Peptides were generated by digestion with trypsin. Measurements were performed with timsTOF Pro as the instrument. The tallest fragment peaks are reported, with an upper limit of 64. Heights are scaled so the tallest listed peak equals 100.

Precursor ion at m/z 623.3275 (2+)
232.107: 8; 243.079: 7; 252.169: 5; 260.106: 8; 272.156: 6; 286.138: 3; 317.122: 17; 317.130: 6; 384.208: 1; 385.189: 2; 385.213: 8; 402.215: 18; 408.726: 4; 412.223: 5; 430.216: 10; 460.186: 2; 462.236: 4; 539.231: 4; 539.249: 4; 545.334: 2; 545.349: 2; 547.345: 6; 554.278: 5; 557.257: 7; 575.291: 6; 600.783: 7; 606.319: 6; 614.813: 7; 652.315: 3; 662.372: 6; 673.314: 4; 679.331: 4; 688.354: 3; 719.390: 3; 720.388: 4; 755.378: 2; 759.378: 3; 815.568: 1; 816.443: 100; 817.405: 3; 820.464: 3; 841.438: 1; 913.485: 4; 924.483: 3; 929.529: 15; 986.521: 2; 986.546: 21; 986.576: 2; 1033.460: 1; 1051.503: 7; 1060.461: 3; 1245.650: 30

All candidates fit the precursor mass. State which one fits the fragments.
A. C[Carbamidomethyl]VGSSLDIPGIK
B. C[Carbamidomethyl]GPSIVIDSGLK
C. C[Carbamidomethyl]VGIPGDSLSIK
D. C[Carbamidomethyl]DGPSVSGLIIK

Best fit: C
Matches among the b and y ions: 4 for A, 0 for B, 10 for C and 0 for D.

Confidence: near certain
Peak labels: y5 (547.345); y6 (662.372); y7 (719.390); y8 (816.443); y8(2+) (408.726); y9 (929.529); y10 (986.546); b2 (260.106); b3 (317.130); b4 (430.216); a2 (232.107); a4 (402.215); parent-NH3(2+) (614.813); parent (1245.650); internal PGDSLS (557.257)